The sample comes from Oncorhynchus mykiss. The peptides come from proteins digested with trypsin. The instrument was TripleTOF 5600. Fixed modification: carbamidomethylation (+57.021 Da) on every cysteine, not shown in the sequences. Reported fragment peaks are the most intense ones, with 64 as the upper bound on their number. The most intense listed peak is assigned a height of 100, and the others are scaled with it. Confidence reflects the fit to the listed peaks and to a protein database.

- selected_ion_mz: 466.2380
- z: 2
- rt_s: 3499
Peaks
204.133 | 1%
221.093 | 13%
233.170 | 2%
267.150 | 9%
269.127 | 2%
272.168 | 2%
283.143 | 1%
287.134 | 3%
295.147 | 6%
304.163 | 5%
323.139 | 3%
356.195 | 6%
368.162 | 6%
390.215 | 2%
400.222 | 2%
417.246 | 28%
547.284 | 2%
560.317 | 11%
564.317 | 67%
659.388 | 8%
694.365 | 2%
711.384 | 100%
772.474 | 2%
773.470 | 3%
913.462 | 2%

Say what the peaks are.
y2 = 304.163, y3 = 417.246, y4 = 564.317, y5 = 711.384, y5^2+ = 356.195, b2 = 221.093, b3 = 368.162, y2-17 = 287.134, y3-17 = 400.222, y4-17 = 547.284, y5-17 = 694.365, internal FF-28 = 267.150, internal FF = 295.147

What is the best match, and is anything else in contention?
GYFFIER - confident, 99%

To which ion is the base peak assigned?
The peak at m/z 711.384 belongs to y5, i.e. the last 5 residues (FFIER), charge 1+.

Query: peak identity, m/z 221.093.
m/z 221.093 is labelled b2, which refers to the first 2 residues (GY), charge 1+.